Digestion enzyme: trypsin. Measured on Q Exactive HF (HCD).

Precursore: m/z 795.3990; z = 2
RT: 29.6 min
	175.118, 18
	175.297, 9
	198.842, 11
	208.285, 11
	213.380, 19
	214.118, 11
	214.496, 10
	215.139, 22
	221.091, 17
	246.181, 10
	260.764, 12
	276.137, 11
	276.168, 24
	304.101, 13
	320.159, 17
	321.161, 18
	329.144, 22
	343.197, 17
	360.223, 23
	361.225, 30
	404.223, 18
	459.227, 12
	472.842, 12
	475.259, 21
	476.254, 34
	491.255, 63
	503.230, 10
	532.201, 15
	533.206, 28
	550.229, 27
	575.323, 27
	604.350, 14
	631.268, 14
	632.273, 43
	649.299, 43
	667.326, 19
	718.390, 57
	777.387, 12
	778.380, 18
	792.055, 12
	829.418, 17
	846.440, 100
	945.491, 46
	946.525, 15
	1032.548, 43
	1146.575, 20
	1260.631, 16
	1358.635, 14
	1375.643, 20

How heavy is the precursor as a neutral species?
Take the m/z, subtract 1.00728, multiply what remains by 2, and you get 1588.783 Da.

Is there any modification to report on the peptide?
Negative.

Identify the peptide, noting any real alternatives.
{"ITDNNSVQNLSQTR": "99%"}

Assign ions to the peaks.
175.118	y1
215.139	b2
276.168	y2
404.223	y3
491.255	y4
604.350	y5
718.390	y6
829.418	y7-NH3
846.440	y7
1032.548	y9
1146.575	y10
1260.631	y11
1358.635	y12-NH3
1375.643	y12

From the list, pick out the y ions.
y1, y2, y3, y4, y5, y6, y7, y9, y10, y11 and y12.

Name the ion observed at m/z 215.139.
For m/z 215.139, the assignment is b2: the first 2 residues (IT), charge 1+.